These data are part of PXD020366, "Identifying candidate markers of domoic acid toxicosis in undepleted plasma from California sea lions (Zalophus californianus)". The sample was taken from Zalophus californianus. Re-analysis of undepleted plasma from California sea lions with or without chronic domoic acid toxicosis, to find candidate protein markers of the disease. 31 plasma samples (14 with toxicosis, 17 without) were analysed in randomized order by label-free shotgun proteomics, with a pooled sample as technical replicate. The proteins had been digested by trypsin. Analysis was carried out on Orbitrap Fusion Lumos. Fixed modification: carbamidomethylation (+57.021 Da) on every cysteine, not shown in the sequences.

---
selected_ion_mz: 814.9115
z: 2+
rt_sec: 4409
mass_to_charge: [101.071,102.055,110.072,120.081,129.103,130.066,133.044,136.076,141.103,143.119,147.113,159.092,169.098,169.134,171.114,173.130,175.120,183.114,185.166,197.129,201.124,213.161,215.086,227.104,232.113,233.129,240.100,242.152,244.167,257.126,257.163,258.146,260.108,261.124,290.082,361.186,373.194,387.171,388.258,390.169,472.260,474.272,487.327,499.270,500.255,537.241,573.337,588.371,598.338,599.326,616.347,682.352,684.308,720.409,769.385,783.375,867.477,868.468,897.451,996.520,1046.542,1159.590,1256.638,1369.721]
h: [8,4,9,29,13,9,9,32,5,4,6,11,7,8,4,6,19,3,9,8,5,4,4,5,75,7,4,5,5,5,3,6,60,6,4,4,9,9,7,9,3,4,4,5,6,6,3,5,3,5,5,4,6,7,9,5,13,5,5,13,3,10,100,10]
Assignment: CVIPYEFFVIADR
Assignment confidence: 99%
Other contenders: n/a
Chemical formula: C77H113N17O20S | Precursor error: +1.0 ppm | Explained intensity: 67% | Backbone bonds with an ion: 10 of 12 | Species: Zalophus californianus | Observed mass: 1627.808 Da
Ions assigned: 102.055 (imm E); 120.081 (imm F); 133.044 (a1); 136.076 (imm Y); 175.120 (y1); 185.166 (internal-VI-28); 213.161 (internal-VI); 232.113 (a2); 233.129 (internal-PY-28); 260.108 (b2); 261.124 (internal-PY); 361.186 (y3); 373.194 (b3); 390.169 (internal-PYE); 474.272 (y4); 537.241 (internal-PYEF); 573.337 (y5); 684.308 (internal-PYEFF); 720.409 (y6); 783.375 (internal-PYEFFV); 867.477 (y7); 996.520 (y8); 1159.590 (y9); 1256.638 (y10); 1369.721 (y11)